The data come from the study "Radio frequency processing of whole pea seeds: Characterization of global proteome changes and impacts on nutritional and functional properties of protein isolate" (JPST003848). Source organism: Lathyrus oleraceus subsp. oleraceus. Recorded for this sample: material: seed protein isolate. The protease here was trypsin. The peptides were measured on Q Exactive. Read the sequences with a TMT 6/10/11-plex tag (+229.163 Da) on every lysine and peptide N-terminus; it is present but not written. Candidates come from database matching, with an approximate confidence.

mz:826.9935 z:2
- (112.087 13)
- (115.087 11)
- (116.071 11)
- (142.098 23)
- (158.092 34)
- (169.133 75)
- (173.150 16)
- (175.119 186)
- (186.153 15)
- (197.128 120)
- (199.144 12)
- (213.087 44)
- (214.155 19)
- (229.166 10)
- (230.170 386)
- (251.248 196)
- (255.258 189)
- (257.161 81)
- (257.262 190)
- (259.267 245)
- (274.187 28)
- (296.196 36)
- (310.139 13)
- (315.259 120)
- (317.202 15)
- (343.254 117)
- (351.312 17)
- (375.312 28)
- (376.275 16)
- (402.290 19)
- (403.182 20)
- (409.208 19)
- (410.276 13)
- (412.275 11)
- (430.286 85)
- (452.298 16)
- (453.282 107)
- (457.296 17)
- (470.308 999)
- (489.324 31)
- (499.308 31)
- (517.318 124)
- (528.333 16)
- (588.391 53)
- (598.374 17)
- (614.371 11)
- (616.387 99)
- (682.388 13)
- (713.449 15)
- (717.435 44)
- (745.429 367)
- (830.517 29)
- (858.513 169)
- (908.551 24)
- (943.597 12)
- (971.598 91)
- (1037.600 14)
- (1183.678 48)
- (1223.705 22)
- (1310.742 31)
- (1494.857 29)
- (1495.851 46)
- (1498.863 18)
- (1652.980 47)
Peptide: ISSVEILPDPVVR - 99%
PTMs: only the fixed ones
Theoretical neutral mass: 1651.9712 Da
Mass error: +0.8 ppm
Explained intensity: 77%
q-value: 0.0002
Order taken from the database: P8-D9, P10-V11
Peak annotations:
- (112.087 13) (imm R-NH3)
- (115.087 11) (unassigned)
- (116.071 11) (unassigned)
- (142.098 23) (unassigned)
- (158.092 34) (y1-NH3)
- (169.133 75) (PV-CO internal)
- (173.150 16) (unassigned)
- (175.119 186) (y1)
- (186.153 15) (unassigned)
- (197.128 120) (PV internal)
- (199.144 12) (VV internal)
- (213.087 44) (PD internal)
- (214.155 19) (unassigned)
- (229.166 10) (unassigned)
- (230.170 386) (tag ion)
- (251.248 196) (unassigned)
- (255.258 189) (unassigned)
- (257.161 81) (y2-NH3)
- (257.262 190) (unassigned)
- (259.267 245) (unassigned)
- (274.187 28) (y2)
- (296.196 36) (PVV internal)
- (310.139 13) (PDP internal)
- (315.259 120) (a1)
- (317.202 15) (unassigned)
- (343.254 117) (b1)
- (351.312 17) (unassigned)
- (375.312 28) (unassigned)
- (376.275 16) (unassigned)
- (402.290 19) (a2)
- (403.182 20) (SSVE internal)
- (409.208 19) (PDPV internal)
- (410.276 13) (unassigned)
- (412.275 11) (b2-H2O)
- (430.286 85) (b2)
- (452.298 16) (y4-H2O)
- (453.282 107) (y4-NH3)
- (457.296 17) (unassigned)
- (470.308 999) (y4)
- (489.324 31) (a3)
- (499.308 31) (b3-H2O)
- (517.318 124) (b3)
- (528.333 16) (unassigned)
- (588.391 53) (a4)
- (598.374 17) (b4-H2O)
- (614.371 11) (unassigned)
- (616.387 99) (b4)
- (682.388 13) (y6)
- (713.449 15) (unassigned)
- (717.435 44) (a5)
- (745.429 367) (b5)
- (830.517 29) (a6)
- (858.513 169) (b6)
- (908.551 24) (y8)
- (943.597 12) (a7)
- (971.598 91) (b7)
- (1037.600 14) (y9)
- (1183.678 48) (b9)
- (1223.705 22) (y11)
- (1310.742 31) (y12)
- (1494.857 29) (unassigned)
- (1495.851 46) (unassigned)
- (1498.863 18) (unassigned)
- (1652.980 47) (prec)